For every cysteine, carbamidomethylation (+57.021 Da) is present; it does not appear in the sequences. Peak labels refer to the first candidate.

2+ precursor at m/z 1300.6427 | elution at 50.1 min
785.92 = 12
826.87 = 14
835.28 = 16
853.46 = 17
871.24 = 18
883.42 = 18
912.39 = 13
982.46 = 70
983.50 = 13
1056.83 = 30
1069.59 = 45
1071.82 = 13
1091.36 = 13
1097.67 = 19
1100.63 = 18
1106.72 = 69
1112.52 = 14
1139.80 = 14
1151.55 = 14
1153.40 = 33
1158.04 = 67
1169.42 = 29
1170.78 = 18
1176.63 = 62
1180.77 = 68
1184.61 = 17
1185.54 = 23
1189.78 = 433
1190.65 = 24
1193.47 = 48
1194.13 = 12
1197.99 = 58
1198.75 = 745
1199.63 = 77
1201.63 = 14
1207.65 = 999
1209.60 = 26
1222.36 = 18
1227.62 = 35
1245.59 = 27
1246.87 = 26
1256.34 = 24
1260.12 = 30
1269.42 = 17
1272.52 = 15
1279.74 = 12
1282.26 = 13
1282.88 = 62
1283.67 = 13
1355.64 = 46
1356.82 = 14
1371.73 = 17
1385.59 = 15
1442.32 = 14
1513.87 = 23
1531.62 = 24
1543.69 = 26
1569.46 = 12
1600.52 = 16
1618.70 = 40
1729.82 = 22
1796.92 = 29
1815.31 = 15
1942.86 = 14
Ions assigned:
b24++	1207.65
b24-H2O++	1198.75
y10	982.46
b23++	1158.04
y15	1355.64
y11	1069.59
b16	1618.70
b11-H2O	1227.62
b18-H2O	1796.92
b11	1245.59
b15	1531.62
y18	1729.82
y15 13C	1356.82
y10 13C	983.50
Best match: TTPETDLICTLGTGASPVKAGEDVPA, secure
Modifications: only the fixed ones | Formula: C110H182N28O42S | Share of listed intensity explained: 57% | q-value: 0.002 | Precursor neutral mass: 2599.271 Da | Cleavage: one end was not made by the enzyme | Order taken from the database: T1-I8, C9-L11, G12-A15, P17-D23, P25-A26

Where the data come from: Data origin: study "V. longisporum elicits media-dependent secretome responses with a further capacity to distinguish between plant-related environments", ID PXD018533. Derived from Verticillium longisporum. The sample: strain: Vl43; material: culture supernatant (exoproteome); medium: simulated xylem medium; time: 4 days in test medium after 4 days pre-culture. Enzymatic digestion was performed using trypsin. For these measurements the instrument was LTQ Orbitrap Velos and fragmentation was done by CID. Expect fragment mass errors of up to 0.5 m/z.